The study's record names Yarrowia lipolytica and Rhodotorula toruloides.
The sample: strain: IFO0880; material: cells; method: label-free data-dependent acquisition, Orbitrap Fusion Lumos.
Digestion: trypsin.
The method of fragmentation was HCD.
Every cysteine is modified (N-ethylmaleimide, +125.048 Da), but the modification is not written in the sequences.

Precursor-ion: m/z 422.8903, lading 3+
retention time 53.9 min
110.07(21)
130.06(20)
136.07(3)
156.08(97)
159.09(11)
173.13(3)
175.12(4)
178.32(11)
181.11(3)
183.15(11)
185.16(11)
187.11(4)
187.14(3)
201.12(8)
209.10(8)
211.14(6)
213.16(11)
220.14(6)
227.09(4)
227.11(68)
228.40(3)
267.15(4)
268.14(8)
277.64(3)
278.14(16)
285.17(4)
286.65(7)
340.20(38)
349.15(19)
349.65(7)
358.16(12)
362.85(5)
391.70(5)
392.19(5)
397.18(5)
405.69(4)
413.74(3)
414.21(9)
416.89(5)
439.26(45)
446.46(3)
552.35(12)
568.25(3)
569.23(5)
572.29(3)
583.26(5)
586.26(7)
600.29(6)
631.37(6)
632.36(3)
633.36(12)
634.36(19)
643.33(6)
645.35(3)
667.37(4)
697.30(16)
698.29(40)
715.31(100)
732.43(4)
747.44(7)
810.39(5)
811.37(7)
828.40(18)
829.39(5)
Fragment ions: y1 at 156.08; y2 at 227.11; y3 at 340.20; y4 at 439.26; y4++ at 220.14; y5 at 552.35; y6 at 667.37; b2 at 285.17; b3 at 414.21; b4 at 600.29; b5 at 715.31; b5++ at 358.16; b6 at 828.40; y2-H2O at 209.10; b2-H2O at 267.15; b2-NH3 at 268.14; b3-NH3 at 397.18; b4-NH3 at 583.26; b5-H2O at 697.30; b5-NH3 at 698.29; b5-H2O++ at 349.15; b5-NH3++ at 349.65; b6-H2O at 810.39; b6-NH3 at 811.37; b6-H2O++ at 405.69; a4 at 572.29; prec-H2O+++ at 416.89; internal IV-CO at 185.16; internal IV at 213.16; imm(H) at 110.07; imm(W) at 159.09
Suggested sequence: QREWDIVIAH
Estimated probability: 99%
Also possible: none found
Formula: C57H87N17O16
Monoisotopic mass: 1265.6517 Da
Error: -2.0 ppm
Bond coverage: 8 of 9
Cleavage: one end was not made by the enzyme
Residues whose order the peaks leave open: Q1-R2